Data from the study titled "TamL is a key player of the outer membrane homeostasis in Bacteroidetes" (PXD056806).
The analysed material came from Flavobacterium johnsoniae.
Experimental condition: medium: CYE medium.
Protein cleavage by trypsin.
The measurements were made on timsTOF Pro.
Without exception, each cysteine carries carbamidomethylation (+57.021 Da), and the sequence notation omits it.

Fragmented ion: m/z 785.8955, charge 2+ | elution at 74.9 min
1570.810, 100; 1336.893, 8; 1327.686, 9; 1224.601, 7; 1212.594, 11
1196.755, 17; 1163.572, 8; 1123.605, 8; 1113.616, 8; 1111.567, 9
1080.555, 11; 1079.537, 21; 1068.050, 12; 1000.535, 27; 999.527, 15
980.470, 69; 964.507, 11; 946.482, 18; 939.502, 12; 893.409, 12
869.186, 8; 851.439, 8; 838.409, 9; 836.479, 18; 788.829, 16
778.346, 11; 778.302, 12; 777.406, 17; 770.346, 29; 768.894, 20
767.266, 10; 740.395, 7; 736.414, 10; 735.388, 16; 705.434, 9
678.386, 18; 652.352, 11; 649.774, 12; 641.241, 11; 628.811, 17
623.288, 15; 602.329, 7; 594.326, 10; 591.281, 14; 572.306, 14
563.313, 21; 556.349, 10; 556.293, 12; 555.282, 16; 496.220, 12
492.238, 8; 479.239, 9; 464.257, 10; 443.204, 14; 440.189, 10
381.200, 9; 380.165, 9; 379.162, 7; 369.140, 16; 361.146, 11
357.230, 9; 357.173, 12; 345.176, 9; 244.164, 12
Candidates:
1) YSQIVPISMFEEK 0.90
Mods: none | Calculated monoisotopic mass: 1569.7749 Da | Error: +1.0 ppm | Intensity explained: 15% | Backbone bonds with an ion: 4 of 12 | Residues whose order the peaks leave open: Y1-Q3, P6-I7, S8-K13
Peak assignments: {"b3-H2O+": 361.146, "b3+": 379.162, "b4+": 492.238, "y6+": 770.346, "y8+": 980.470, "y9+": 1079.537}